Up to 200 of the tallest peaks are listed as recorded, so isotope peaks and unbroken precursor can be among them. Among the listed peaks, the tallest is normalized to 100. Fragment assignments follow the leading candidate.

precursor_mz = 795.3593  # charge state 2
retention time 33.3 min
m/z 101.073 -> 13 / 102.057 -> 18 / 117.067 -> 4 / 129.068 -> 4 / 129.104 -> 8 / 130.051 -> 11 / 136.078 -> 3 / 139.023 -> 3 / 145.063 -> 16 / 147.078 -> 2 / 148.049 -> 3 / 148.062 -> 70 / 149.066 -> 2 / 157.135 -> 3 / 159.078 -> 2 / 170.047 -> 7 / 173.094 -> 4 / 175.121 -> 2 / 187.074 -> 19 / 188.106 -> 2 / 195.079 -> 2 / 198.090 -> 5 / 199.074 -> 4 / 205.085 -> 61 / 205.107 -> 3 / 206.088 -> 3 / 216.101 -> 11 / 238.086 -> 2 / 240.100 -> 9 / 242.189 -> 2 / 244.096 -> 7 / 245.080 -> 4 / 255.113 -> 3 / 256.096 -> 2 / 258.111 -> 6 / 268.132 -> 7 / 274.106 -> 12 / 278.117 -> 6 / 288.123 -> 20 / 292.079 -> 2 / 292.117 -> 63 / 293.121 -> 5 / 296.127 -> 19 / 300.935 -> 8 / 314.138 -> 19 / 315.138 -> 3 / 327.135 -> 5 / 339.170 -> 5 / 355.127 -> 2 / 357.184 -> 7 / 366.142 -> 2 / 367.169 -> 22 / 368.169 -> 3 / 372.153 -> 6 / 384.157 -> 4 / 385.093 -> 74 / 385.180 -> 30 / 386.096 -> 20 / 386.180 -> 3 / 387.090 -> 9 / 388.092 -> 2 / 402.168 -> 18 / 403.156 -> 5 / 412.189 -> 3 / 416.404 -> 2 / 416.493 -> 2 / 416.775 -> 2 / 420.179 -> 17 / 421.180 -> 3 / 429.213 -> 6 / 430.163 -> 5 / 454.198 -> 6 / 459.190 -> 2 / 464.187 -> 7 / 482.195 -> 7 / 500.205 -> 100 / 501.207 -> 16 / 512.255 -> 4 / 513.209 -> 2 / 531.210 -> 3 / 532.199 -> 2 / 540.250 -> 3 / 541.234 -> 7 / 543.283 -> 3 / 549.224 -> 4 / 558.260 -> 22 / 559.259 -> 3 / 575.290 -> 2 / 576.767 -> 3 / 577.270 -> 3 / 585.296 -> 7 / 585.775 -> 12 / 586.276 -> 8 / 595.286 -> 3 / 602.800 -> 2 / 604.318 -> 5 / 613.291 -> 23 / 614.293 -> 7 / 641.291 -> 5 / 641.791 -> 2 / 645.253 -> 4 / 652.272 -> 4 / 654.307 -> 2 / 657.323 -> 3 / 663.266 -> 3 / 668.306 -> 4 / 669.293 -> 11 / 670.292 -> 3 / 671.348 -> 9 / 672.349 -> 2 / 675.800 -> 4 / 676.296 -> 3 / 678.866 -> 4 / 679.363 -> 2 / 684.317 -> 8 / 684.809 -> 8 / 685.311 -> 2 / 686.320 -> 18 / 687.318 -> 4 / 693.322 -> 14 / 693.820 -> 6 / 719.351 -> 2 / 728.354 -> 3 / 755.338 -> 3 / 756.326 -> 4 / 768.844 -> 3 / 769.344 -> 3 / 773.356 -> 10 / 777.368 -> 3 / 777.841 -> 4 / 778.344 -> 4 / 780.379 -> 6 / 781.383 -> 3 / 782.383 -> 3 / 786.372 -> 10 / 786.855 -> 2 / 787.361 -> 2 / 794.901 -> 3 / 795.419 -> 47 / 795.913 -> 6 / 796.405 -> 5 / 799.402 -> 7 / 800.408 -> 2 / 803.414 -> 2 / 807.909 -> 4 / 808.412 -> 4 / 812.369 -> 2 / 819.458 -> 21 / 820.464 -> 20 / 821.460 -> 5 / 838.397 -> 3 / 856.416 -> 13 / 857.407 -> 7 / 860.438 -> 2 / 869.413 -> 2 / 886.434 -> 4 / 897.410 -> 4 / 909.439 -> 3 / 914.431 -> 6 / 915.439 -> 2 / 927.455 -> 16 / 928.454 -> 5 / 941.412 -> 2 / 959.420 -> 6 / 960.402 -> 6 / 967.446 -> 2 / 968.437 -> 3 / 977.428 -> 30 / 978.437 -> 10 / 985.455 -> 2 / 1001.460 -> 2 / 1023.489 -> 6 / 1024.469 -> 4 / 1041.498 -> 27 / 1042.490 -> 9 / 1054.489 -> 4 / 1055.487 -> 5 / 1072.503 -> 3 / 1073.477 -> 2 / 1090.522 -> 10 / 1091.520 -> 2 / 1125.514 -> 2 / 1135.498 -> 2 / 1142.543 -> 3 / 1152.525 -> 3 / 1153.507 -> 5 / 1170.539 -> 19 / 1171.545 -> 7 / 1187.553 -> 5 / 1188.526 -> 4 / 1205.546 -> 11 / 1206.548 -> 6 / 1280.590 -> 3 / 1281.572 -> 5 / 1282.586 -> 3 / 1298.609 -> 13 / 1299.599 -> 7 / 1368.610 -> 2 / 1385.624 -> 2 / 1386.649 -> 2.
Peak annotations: b5 500.205, y1 148.062, y3 292.117, y2 205.085, y9 977.428, b4 385.180, b10 1041.498, b6 613.291, b4-H2O 367.169, int(TAD) 288.123, b11 1170.539, b3 314.138, y2-H2O 187.074, b3-H2O 296.127, imm E 102.057, y4-H2O 402.168, y4 420.179, int(SG) 145.063, b5 isotope 501.207, b9 927.455, b13++ 693.322, b8 856.416, b12 1298.609, imm Q 101.073, b11++ 585.775, y3-H2O 274.106, y1-H2O 130.051, y11 1205.546, int(QS) 216.101, y9 isotope 978.437, y10 1090.522, int(EQ-H2O) 240.100, b13-NH3++ 684.809, b11++ isotope 586.276, b13-H2O++ 684.317, a4 357.184, b11 isotope 1171.545, a6 585.296, b5-H2O 482.195, int(NE) 244.096, b6 isotope 614.293, b13++ isotope 693.820, int(EQ) 258.111, b10-H2O 1023.489, int(KDAN) 429.213, y9-NH3 960.402, y11 isotope 1206.548, y9-H2O 959.420, b12-NH3 1281.572, b11-NH3 1153.507, int(DANE) 430.163, b12-NH3++ 641.291, y3 isotope 293.121, int(QS-H2O) 198.090, b9 isotope 928.454, y4-NH3 403.156, y11-NH3 1188.526, b10-NH3 1024.469, y5 549.224, int(SG-CO) 117.067, int(TA) 173.094, y6-H2O 645.253, b12-H2O 1280.590, b6-H2O 595.286, b4 isotope 386.180, b11-H2O 1152.525, b4-H2O isotope 368.169, b9-H2O 909.439, y2 isotope 206.088, b12-NH3 isotope 1282.586, y10-H2O 1072.503, y4 isotope 421.180, y5-H2O 531.210, y6 663.266, b11-H2O++ 576.767, b11-H2O++ isotope 577.270, a11 1142.543, prec-NH3++ isotope 787.361, b13 1385.624, prec-NH3++ 786.855, b13-NH3 1368.610, y1 isotope 149.066, int(IK) 242.189, int(NEQS) 459.190, y5-NH3 532.199, b13-NH3++ isotope 685.311, y10 isotope 1091.520, int(QS-CO) 188.106, b2-H2O 195.079, b12-NH3++ isotope 641.791
Leading candidate: (pyro)-QTTADIKDANEQSGE
P(correct): 99%
Elemental formula: C63H100N18O30 | Error: +11.8 ppm | Cleavages seen: 11 of 14

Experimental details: Experimental condition: material: bacterial cells; medium: meat simulation medium; time: exponential growth phase. The peptides result from digestion with trypsin. Run on Q Exactive HF-X, fragmented with HCD.